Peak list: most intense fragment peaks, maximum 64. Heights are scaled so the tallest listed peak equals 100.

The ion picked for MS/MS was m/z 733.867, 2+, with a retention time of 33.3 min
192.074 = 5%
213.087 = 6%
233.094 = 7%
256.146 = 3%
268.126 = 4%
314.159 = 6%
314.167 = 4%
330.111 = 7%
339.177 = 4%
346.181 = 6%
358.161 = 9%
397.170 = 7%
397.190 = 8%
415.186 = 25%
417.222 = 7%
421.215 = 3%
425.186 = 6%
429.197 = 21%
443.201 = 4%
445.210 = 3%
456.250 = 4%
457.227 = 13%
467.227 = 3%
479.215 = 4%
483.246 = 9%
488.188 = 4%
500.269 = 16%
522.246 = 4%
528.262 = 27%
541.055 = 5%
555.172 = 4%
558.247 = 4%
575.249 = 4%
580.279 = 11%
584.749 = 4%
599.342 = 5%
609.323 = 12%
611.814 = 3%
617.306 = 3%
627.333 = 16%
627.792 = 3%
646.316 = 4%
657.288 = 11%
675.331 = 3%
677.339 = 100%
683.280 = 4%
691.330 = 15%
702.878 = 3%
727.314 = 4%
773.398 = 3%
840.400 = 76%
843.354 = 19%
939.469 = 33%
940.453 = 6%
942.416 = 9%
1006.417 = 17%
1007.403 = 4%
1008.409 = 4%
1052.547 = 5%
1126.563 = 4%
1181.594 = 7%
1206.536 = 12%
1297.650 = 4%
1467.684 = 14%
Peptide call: AVDELVYPYAGNR - 99%
Elemental formula: C66H99N17O21; Calculated mass: 1465.7201 Da; Intensity explained: 58%; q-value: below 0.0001; Taxon: Brucella abortus; Order not shown by the fragments: A1-D3, G11-R13
Matched peaks:
- b3-H2O, 268.126
- y6 2+, 339.177
- y3, 346.181
- int. DEL, 358.161
- b4-H2O, 397.170
- b4, 415.186
- y4, 417.222
- int. VDEL, 457.227
- a5, 500.269
- b5, 528.262
- y5, 580.279
- a6, 599.342
- b6-H2O, 609.323
- b6, 627.333
- y6, 677.339
- y7, 840.400
- y8, 939.469
- y9, 1052.547
- y10, 1181.594
Another precursor seems to contribute: EMSIYDAAM(ox)EYK, charge 2, m/z 733.81; its peaks: y5 657.288, y7 843.354, y8 1006.417, y10 1206.536

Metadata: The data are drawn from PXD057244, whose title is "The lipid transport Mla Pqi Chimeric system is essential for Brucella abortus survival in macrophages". Origin (species): Brucella abortus. Proteins were subjected to digestion with trypsin. Data acquired on timsTOF Pro.